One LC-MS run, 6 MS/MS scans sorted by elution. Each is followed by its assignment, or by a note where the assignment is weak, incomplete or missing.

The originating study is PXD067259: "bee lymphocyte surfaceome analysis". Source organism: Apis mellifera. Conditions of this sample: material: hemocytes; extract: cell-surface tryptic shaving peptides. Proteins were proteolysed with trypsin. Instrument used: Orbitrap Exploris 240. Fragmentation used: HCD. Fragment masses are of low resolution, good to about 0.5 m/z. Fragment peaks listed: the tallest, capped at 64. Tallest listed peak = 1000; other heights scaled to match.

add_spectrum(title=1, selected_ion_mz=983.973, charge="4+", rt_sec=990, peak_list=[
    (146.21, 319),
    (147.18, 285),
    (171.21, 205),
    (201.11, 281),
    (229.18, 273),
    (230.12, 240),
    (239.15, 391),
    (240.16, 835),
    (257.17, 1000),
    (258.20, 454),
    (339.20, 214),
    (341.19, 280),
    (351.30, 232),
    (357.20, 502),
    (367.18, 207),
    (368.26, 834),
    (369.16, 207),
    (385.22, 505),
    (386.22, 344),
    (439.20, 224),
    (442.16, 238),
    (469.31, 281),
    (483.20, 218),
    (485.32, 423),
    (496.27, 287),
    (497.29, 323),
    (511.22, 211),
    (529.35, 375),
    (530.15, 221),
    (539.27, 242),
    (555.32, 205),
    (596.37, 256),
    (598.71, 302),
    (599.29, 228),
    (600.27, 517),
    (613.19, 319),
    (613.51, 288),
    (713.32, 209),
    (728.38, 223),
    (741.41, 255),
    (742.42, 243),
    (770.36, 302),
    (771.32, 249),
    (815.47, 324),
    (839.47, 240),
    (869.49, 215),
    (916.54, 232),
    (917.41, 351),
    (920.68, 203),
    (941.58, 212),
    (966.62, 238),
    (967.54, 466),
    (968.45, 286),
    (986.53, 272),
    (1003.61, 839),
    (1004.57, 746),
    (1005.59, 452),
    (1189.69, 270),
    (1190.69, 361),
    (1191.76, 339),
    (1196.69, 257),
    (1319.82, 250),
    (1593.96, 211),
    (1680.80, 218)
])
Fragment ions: 341.19: y3, 171.21: y3^2+, 442.16: y4, 529.35: y5, 600.27: y6, 728.38: y7, 815.47: y8, 916.54: y9, 1003.61: y10, 1189.69: y12, 229.18: b2, 357.20: b3, 485.32: b4, 613.19: b5, 741.41: b6, 869.49: b7, 1196.69: b10, 511.22: y5-H2O, 986.53: y10-NH3, 339.20: b3-H2O, 596.37: b5-NH3, 201.11: a2
Candidate: VEQQQQQQQAVVSDQQQTVASSSTQSVSTSQASTGHK isolated at M+2 [very strong]
Protein's organism: Apis mellifera

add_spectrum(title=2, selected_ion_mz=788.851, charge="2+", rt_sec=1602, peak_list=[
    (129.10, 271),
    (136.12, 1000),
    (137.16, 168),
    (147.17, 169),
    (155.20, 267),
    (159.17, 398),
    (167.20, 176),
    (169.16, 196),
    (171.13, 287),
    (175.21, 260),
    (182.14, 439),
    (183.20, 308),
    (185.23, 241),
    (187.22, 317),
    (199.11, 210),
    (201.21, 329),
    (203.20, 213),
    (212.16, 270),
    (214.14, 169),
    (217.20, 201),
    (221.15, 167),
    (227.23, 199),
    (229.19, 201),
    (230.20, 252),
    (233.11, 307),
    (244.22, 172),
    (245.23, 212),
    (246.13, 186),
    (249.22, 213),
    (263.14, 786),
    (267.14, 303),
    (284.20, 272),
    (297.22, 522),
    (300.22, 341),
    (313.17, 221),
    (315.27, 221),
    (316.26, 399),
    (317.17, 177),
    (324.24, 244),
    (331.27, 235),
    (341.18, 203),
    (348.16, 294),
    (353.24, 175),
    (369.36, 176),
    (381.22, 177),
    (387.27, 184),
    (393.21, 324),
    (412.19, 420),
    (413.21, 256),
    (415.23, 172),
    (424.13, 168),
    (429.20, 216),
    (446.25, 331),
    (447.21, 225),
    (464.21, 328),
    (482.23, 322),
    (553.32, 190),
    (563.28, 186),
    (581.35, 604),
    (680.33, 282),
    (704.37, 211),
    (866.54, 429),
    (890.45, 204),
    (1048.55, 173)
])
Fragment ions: 297.22: y2, 412.19: y3, 267.14: b2, 324.24: b3, 482.23: b5, 581.35: b6, 680.33: b7, 369.36: b8^2+, 866.54: b9, 249.22: b2-H2O, 393.21: b4-H2O, 464.21: b5-H2O, 563.28: b6-H2O, 1048.55: b11-H2O, 553.32: a6
Candidate: EHGSAVVGEVTVDM[Oxidation]M [strong]; else EHGSAVVGEVTVDMM[Oxidation] [very weak]
Protein's organism: Apis mellifera

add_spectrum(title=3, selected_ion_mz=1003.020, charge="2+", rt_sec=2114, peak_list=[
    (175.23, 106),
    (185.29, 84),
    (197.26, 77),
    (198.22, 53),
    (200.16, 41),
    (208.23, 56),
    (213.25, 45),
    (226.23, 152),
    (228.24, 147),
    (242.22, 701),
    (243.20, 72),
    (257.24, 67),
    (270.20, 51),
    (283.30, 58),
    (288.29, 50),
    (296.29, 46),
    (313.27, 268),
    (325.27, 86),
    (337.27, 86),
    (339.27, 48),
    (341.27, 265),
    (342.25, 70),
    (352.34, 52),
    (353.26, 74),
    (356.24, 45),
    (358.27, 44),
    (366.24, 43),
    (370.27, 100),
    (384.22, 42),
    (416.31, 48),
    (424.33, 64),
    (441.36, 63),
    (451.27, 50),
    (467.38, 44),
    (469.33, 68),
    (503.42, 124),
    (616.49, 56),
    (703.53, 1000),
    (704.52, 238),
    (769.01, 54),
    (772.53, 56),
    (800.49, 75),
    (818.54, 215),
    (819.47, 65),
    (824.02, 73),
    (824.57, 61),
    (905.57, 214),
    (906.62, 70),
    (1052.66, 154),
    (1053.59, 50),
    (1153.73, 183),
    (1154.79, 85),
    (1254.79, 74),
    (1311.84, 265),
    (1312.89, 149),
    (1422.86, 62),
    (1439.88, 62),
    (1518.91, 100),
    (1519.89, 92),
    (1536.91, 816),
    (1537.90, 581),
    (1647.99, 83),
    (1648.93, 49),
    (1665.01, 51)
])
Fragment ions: 175.23: y1, 288.29: y2, 416.31: y3, 503.42: y4, 616.49: y5, 703.53: y6, 818.54: y7, 905.57: y8, 1052.66: y9, 1153.73: y10, 1254.79: y11, 1311.84: y12, 1439.88: y13, 1536.91: y14, 769.01: y14^2+, 1665.01: y15, 242.22: b3, 341.27: b4, 469.33: b5, 800.49: y7-H2O, 1422.86: y13-NH3, 1518.91: y14-H2O, 1647.99: y15-NH3, 824.02: y15-H2O^2+, 451.27: b5-H2O, 313.27: a4, 441.36: a5, 704.52: y6 iso1, 819.47: y7 iso1, 906.62: y8 iso1, 1053.59: y9 iso1, 1154.79: y10 iso1, 1312.89: y12 iso1, 1537.90: y14 iso1, 1648.93: y15-NH3 iso1
Candidate: AGLVQPQGTTFSN[Deamidated]SISQLR [very strong]
Protein's organism: Apis mellifera

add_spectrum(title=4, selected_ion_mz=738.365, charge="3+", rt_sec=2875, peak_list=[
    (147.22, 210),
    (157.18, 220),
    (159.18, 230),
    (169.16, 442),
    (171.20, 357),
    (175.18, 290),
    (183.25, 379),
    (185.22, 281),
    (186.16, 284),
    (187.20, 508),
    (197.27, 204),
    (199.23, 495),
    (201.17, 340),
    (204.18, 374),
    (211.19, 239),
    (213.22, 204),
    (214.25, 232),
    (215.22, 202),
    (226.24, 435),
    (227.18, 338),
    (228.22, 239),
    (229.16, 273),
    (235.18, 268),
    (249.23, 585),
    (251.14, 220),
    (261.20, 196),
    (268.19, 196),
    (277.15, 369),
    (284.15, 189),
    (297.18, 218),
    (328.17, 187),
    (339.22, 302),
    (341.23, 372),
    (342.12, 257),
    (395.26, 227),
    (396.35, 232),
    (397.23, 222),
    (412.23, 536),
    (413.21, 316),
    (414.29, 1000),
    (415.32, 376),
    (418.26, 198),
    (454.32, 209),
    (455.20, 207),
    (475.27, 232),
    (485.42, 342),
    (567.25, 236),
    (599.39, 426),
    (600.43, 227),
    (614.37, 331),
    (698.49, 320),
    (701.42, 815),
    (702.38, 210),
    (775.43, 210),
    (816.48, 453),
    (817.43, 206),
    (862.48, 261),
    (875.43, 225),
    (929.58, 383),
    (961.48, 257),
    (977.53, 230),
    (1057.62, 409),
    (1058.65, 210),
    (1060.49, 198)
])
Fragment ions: 147.22: y1, 204.18: y2, 159.18: y3^2+, 414.29: y4, 485.42: y5, 599.39: y6, 698.49: y7, 277.15: b2, 862.48: b8, 977.53: b9, 186.16: y2-H2O, 249.23: a2, 396.35: y4-H2O or b7^2+, 415.32: y4 iso1
Candidate: LYSSDPQADFLDYVNAPIGK [very strong]

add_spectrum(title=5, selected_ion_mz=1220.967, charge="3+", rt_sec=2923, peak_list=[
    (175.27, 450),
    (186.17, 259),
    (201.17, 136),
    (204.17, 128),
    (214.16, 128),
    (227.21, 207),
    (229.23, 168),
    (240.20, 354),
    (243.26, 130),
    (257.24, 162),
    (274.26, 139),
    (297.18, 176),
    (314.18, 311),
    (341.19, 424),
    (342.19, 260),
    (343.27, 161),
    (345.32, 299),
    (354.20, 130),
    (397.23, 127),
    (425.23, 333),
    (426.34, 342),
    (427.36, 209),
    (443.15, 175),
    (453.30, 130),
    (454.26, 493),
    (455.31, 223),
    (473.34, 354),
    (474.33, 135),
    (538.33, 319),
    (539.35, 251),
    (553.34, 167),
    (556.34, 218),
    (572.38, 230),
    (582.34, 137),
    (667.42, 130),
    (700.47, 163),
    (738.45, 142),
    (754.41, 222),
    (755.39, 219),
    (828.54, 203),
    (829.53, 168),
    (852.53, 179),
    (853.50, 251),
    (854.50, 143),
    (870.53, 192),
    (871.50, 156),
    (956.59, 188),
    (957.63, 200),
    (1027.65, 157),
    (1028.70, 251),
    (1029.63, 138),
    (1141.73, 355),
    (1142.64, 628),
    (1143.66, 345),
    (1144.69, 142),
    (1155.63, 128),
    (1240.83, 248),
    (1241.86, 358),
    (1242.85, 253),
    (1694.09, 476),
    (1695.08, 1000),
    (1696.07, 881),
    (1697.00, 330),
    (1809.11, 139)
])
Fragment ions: 175.27: y1, 274.26: y2, 345.32: y3, 473.34: y4, 572.38: y5, 700.47: y6, 828.54: y7, 956.59: y8, 1027.65: y9, 1141.73: y10, 1240.83: y11, 1694.09: y15, 556.34: b5, 1155.63: b12, 257.24: y2-NH3, 240.20: b2-H2O, 297.18: b3-H2O, 425.23: b4-H2O, 426.34: b4-NH3, 538.33: b5-H2O, 754.41: b7-H2O, 853.50: b8-H2O, 474.33: y4 iso1
Candidate: EQGQISQ[Deamidated]VGGGIQQNVEVLPENLVNAQQQVQAVR isolated at M+2 [very weak]; else EQGQISQVGGGIQQNVEVLPENLVN[Deamidated]AQQQVQAVR isolated at M+2 [very weak]; else EQGQISQVGGGIQQNVEVLPEN[Deamidated]LVNAQQQVQAVR isolated at M+2 [very weak]; else EQGQISQVGGGIQQN[Deamidated]VEVLPENLVNAQQQVQAVR isolated at M+2 [very weak]

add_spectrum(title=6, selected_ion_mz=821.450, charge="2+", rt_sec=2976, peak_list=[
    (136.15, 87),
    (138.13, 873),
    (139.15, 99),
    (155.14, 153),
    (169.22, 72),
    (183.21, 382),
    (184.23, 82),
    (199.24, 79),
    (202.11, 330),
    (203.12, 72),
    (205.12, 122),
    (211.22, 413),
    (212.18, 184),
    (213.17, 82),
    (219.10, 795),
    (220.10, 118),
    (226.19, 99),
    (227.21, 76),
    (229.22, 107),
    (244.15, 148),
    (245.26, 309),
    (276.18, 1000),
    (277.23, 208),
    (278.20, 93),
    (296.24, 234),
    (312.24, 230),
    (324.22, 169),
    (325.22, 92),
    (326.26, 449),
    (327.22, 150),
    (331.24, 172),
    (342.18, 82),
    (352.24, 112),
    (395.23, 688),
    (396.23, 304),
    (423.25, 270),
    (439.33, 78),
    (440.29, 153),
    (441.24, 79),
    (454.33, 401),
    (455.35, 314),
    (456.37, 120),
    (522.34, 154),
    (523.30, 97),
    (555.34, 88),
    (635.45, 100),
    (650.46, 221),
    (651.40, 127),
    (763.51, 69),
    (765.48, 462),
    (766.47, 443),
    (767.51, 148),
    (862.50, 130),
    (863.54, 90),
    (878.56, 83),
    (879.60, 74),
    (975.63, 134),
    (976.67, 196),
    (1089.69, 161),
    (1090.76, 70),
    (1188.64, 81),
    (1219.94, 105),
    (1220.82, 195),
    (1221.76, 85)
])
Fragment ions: 245.26: y2, 766.47: y7, 219.10: b2, 276.18: b3, 423.25: b4, 395.23: a4, 767.51: y7 iso1
Candidate: AM[Oxidation]GFPLDKPVDPLLL [moderate]